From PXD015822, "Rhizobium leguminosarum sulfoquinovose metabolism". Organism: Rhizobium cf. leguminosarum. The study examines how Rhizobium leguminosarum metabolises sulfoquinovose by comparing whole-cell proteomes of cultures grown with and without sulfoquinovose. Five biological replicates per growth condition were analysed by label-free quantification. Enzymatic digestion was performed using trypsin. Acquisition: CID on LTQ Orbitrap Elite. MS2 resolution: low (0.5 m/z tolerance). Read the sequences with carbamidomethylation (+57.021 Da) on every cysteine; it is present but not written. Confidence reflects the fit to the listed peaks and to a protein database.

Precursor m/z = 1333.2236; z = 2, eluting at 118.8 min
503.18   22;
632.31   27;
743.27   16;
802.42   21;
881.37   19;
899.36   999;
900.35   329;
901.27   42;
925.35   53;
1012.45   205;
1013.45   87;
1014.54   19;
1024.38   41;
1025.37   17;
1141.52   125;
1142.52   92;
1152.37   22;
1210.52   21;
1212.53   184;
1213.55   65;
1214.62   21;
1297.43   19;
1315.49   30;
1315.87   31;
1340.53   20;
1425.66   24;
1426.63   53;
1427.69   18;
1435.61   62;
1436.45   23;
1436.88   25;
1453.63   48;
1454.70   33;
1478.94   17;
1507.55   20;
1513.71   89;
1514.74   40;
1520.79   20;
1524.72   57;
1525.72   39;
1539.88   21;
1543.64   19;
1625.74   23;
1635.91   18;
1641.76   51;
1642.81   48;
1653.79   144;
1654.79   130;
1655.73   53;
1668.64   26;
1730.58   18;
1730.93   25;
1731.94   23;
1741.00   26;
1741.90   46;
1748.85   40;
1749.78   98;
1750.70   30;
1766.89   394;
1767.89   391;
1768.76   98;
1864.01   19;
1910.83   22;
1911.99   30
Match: LDVVQAEGLVQSTLAEIPGLETNIR, 99%
Monoisotopic mass: 2664.4334 Da
Intensity explained: 86%
Backbone bonds with an ion: 13 of 24
Order not fixed by the main ion series: L1-E7, G8-L9, G19-L20, T22-R25
Assignments: 899.36 (y8), 1766.89 (b17), 1767.89 (b17 M+1), 900.35 (y8 M+1), 1012.45 (y9), 1212.53 (y11), 1653.79 (b16), 1654.79 (b16 M+1), 1141.52 (y10), 1749.78 (b17-NH3), 1142.52 (y10 M+1), 1513.71 (y14), 1013.45 (y9 M+1), 1213.55 (y11 M+1), 1435.61 (b14-H2O), 1524.72 (b15), 925.35 (b9), 1426.63 (y13), 1641.76 (y15), 1453.63 (b14), 1642.81 (y15 M+1), 1024.38 (b10), 1514.74 (y14 M+1), 1748.85 (b17-H2O), 1525.72 (b15 M+1), 1454.70 (b14 M+1), 1750.70 (b17-NH3 M+1), 1911.99 (y18 M+1), 632.31 (y5), 1425.66 (a14), 1625.74 (a16), 1436.45 (b14-H2O M+1), 503.18 (y4), 1152.37 (b11), 1910.83 (y18), 802.42 (y7), 1340.53 (b13), 881.37 (y8-H2O), 1427.69 (y13 M+1), 1025.37 (b10 M+1)